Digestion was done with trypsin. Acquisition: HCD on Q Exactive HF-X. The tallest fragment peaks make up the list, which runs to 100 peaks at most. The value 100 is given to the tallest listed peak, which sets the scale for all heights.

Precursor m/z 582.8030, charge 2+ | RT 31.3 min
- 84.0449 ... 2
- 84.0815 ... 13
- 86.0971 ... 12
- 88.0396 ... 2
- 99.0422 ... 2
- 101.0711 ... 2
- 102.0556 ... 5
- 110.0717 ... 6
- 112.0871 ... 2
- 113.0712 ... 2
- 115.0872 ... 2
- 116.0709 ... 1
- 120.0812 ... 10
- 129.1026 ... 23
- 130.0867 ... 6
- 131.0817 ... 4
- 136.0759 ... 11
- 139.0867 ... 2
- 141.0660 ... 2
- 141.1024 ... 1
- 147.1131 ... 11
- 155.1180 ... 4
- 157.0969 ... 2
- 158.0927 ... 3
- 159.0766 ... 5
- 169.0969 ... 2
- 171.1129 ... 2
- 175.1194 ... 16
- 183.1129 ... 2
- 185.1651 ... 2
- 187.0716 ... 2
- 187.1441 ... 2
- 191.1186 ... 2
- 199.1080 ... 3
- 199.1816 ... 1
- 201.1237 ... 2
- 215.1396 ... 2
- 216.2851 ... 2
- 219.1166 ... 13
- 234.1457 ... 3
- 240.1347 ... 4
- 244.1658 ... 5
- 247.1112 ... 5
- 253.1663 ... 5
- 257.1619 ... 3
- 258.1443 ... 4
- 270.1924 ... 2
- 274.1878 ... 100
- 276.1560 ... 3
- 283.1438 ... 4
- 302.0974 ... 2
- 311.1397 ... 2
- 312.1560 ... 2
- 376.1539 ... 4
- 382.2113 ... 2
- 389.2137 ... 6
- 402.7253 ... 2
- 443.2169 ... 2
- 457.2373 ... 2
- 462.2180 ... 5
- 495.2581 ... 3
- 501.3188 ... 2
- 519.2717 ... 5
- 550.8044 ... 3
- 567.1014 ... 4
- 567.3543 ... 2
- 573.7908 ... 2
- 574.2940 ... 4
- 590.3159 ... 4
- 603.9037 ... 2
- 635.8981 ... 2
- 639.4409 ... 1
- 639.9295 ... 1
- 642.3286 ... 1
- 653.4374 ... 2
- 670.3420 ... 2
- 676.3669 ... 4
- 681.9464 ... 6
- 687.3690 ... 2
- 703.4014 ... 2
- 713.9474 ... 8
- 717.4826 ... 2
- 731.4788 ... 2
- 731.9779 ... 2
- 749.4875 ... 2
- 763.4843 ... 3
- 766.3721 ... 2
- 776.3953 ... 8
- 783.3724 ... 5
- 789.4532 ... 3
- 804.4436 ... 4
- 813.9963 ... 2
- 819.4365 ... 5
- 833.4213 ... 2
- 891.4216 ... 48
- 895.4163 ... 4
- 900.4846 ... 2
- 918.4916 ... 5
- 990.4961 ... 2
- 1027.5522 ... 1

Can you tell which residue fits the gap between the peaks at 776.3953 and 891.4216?
The residue mass of aspartate (D) is 115.0269, which matches the gap of 115.0263.

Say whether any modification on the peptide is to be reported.
No.

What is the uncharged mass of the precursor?
1163.591 Da, from (m/z − 1.00728) × 2.

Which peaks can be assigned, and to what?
{"immonium E-H2O": 84.0449, "immonium L/I": 86.0971, "immonium D": 88.0396, "immonium E": 102.0556, "immonium R-NH3": 112.0871, "immonium Y": 136.0759, "y1-NH3+": 158.0927, "y1+": 175.1194, "b2-NH3+": 253.1663, "y2-NH3+": 257.1619, "b2+": 270.1924, "y2+": 274.1878, "b3-NH3+": 382.2113, "y3+": 389.2137, "parent-NH3++": 574.2940, "y6+": 766.3721, "b6+": 776.3953, "b7+": 891.4216, "y7+": 895.4163, "b8+": 990.4961}

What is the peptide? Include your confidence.
  LREYVDDVR (0.98)

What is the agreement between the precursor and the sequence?
The error is -1.7 ppm, given a calculated m/z of 582.8040.